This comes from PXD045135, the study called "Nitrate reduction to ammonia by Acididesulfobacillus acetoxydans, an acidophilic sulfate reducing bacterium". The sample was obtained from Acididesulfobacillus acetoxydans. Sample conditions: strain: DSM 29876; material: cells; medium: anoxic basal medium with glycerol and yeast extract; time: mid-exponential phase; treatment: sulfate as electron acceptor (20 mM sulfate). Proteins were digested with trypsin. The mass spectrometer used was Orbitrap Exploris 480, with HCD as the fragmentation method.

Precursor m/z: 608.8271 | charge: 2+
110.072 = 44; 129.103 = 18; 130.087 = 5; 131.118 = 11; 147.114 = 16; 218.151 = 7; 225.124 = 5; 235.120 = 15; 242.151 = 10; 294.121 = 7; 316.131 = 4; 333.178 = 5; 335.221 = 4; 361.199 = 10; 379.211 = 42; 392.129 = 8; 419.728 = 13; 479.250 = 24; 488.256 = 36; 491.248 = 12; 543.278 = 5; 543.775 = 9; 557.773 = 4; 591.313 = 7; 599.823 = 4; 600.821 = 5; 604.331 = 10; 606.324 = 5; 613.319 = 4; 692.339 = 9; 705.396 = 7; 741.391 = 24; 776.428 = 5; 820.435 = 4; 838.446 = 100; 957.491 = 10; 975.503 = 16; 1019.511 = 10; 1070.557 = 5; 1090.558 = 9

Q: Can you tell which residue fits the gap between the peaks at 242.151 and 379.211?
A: It works out to 137.060, which fits histidine (H) (residue mass 137.059).

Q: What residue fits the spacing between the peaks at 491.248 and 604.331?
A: With a residue mass of 113.084, leucine or isoleucine (L/I) matches the gap of 113.083.

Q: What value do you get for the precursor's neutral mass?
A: 1215.640 Da, calculated as (m/z − 1.00728) × 2.

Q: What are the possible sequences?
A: LQHPHISAGEK
How sure: 0.99
Close rivals: -

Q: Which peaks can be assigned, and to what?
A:
147.114  y1 +K
333.178  y3 +GE
491.248  y5 +SA
604.331  y6 +I
741.391  y7 +H
838.446  y8 +P
419.728  y8++
975.503  y9 +H
488.256  y9++
242.151  b2 +LQ
379.211  b3 +H
613.319  b5 +PH
129.103  y1-H2O
130.087  y1-NH3
820.435  y8-H2O
957.491  y9-H2O
479.250  y9-H2O++
543.278  y10-H2O++
543.775  y10-NH3++
225.124  b2-NH3
361.199  b3-H2O
599.823  p-H2O++
235.120  internal HP
110.072  imm. H